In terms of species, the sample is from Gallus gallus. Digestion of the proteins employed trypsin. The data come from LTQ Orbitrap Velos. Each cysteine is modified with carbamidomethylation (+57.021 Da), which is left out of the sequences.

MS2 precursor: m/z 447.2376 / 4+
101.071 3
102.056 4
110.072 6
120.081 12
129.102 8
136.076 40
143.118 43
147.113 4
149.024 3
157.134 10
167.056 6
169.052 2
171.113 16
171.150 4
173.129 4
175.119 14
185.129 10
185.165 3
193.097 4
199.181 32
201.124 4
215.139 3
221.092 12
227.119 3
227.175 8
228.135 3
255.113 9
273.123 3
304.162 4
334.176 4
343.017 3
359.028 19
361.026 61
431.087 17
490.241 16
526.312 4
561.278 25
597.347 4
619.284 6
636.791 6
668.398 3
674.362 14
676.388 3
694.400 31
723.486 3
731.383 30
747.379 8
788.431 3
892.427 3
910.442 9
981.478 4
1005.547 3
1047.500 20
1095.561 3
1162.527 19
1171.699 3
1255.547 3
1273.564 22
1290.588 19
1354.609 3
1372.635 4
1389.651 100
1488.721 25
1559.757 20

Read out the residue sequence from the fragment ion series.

The precursor m/z of 447.2376 at charge 4+ translates to a neutral mass of 1784.921 Da.

The y series is read from the C-terminus and starts from water plus a proton (19.018):
y1 175.119: +156.101 = R
y2 304.162: +129.043 = E
y3 490.241: +186.079 = W
y4 619.284: +129.043 = E
y5 747.379: +128.095 = K
y6 910.442: +163.063 = Y
y7 1047.500: +137.058 = H
y8 1162.527: +115.027 = D
y9 1290.588: +128.061 = Q
y10 1389.651: +99.063 = V
y11 1488.721: +99.070 = V
y12 1559.757: +71.036 = A
Gap from the last y ion to MH+: 226.17 = possibly L/I + L/I

Partial sequence: [gap 226.17]AVVQDHYKEWER.

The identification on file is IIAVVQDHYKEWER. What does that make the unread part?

The gap of 226.17 is II, calculated 226.168.
Whole peptide: calculated 1784.921 Da, measured 1784.921.

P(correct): 99%
Ions assigned: 175.119 y1 | 304.162 y2 | 490.241 y3 | 619.284 y4 | 747.379 y5 | 910.442 y6 | 1047.500 y7 | 1162.527 y8 | 1290.588 y9 | 1389.651 y10 | 1488.721 y11 | 1559.757 y12 | 227.175 b2 | 892.427 y6-H2O | 1273.564 y9-NH3 | 636.791 y9-H2O^2+ | 1372.635 y10-NH3 | 199.181 a2 | 143.118 internal AV-CO | 157.134 internal IA-CO | 171.113 internal AV | 185.129 internal IA | 228.135 internal VQ | 101.071 Imm-Q | 102.056 Imm-E | 110.072 Imm-H | 136.076 Imm-Y